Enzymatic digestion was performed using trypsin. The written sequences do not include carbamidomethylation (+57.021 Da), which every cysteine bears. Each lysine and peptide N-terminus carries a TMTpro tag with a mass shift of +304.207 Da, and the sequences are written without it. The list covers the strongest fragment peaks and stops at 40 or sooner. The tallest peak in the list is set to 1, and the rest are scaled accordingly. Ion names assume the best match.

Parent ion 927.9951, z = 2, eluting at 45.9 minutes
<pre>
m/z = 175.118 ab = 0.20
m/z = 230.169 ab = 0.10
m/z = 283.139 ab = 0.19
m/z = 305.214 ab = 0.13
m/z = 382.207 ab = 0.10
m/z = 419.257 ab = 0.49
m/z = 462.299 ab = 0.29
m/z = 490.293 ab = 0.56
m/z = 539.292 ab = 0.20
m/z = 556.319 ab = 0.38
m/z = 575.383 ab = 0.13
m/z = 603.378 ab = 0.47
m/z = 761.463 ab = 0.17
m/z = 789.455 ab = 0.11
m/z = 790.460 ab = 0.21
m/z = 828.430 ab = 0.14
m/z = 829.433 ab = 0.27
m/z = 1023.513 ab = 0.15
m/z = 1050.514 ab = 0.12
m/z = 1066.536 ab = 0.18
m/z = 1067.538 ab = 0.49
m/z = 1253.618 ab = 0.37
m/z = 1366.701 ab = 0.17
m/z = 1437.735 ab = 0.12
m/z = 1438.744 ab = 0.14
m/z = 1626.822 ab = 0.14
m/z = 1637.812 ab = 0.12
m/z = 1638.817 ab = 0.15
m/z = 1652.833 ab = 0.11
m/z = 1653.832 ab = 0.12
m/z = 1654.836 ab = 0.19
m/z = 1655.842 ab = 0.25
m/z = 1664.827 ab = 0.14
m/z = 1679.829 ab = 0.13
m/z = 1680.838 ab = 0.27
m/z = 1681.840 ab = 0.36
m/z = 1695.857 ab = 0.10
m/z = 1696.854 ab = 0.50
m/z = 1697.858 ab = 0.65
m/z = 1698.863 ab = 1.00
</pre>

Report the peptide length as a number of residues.
14 residues.

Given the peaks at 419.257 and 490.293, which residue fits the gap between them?
For a gap of 71.036, the match is alanine (A), with residue mass 71.037.

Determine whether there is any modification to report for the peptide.
The answer is no.

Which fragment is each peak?
175.118: y1 +R, 556.319: y5, 828.430: y8 +GNT, 1066.536: y10 +HT, 419.257: b1 +N, 490.293: b2 +A, 603.378: b3 +L, 789.455: b4 +W, 539.292: y5-NH3, 462.299: a2, 575.383: a3, 761.463: a4, 283.139: internal PGQ, 382.207: internal PGQV, 305.214: cleaved tag

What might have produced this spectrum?
  NALWHTGNTPGQVR (99%)

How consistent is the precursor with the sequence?
Theory gives m/z 927.9983; the error is then -3.5 ppm.

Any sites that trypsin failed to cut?
Zero.

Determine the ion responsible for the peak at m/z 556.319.
Peak at m/z 556.319, assigned y5: the last 5 residues (PGQVR), charge 1+.